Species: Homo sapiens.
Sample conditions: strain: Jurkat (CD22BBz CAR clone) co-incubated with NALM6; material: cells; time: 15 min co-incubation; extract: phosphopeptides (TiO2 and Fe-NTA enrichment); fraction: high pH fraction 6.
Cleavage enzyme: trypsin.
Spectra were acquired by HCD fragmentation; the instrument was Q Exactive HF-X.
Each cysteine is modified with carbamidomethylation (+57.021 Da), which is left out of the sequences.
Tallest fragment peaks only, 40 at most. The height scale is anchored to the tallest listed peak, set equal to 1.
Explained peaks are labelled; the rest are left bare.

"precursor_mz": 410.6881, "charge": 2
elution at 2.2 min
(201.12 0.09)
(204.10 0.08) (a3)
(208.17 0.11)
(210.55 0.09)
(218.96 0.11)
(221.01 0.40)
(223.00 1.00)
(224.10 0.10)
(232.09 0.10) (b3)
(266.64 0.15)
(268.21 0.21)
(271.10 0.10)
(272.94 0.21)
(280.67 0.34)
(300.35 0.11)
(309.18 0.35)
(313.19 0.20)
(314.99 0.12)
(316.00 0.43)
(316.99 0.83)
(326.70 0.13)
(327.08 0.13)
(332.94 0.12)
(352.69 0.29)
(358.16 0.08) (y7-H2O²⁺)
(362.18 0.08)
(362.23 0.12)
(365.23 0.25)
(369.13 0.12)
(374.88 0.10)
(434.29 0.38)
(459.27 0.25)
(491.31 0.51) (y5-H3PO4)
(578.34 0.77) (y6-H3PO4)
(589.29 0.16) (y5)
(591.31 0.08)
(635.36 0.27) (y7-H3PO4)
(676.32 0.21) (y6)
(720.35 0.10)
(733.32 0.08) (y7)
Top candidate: SGSLGS(+79.97)AR(+6.02)
Assignment confidence: 0.35